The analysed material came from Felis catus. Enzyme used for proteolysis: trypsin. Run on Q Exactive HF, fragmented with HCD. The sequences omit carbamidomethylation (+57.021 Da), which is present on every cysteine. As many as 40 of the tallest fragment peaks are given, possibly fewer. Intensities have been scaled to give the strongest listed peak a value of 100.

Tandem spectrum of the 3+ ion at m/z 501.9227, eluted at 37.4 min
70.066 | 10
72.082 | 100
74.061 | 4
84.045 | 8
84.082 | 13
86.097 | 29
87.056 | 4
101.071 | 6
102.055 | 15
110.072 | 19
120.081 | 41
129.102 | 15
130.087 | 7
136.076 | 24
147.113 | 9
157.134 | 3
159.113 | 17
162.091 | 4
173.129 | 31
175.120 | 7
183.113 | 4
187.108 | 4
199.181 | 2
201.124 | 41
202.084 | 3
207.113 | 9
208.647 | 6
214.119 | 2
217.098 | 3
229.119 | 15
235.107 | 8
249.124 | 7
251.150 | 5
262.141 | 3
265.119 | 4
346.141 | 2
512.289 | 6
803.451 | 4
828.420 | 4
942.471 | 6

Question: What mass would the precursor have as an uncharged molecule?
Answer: M = (m/z − 1.00728) × 3 = 1502.746 Da.

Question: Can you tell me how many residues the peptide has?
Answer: Number of residues: 13.

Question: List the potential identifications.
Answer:
- VEFSVNSTQHLDK (prob. 99%)

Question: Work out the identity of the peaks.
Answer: {"147.113": "y1 +K", "74.061": "y1 2+", "262.141": "y2 +D", "512.289": "y4 +HL", "828.420": "y7 +STQ", "942.471": "y8 +N", "229.119": "b2 +VE", "129.102": "y1-H2O", "130.087": "y1-NH3", "201.124": "a2", "159.113": "int. SV-CO", "187.108": "int. SV", "202.084": "int. NS", "207.113": "int. FS-CO", "214.119": "int. VN", "217.098": "int. FS-H2O", "235.107": "int. FS", "251.150": "int. HL", "72.082": "imm. V", "84.045": "imm. E-H2O", "84.082": "imm. K-NH3", "86.097": "imm. L/I", "87.056": "imm. N", "101.071": "imm. Q", "102.055": "imm. E", "110.072": "imm. H", "120.081": "imm. F"}

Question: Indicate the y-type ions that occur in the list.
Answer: y1, y2, y4, y7 and y8.

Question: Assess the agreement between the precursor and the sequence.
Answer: Calc. m/z 501.9195, error +6.5 ppm.